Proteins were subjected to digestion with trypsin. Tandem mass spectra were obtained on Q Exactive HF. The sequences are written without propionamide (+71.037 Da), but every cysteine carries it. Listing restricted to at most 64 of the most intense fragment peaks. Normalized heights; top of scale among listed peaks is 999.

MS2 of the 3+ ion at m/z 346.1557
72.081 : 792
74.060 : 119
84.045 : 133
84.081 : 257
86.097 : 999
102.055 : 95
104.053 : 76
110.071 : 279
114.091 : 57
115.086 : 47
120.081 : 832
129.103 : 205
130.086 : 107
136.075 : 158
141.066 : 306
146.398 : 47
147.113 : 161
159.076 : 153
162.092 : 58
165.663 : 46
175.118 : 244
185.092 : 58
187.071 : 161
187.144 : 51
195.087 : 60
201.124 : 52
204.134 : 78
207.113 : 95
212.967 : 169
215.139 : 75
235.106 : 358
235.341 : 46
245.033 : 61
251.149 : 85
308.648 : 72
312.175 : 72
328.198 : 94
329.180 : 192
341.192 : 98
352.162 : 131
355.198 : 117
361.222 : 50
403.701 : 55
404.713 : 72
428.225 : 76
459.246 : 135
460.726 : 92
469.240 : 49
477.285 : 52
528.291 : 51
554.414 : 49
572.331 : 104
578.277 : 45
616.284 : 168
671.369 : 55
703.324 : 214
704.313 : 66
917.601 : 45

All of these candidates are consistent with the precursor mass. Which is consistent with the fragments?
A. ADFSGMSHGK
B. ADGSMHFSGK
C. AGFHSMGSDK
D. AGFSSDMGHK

A
Matches among the b and y ions: 10 for A, 4 for B, 2 for C and 3 for D.

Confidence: confident, 99%
What each peak is: y1 at 147.113 | y1++ at 74.060 | y2 at 204.134 | y3 at 341.192 | y4 at 428.225 | y6 at 616.284 | y6++ at 308.648 | y7 at 703.324 | y7++ at 352.162 | b2 at 187.071 | y1-H2O at 129.103 | y1-NH3 at 130.086 | a2 at 159.076 | imm(K-NH3) at 84.081 | imm(M) at 104.053 | imm(H) at 110.071 | imm(F) at 120.081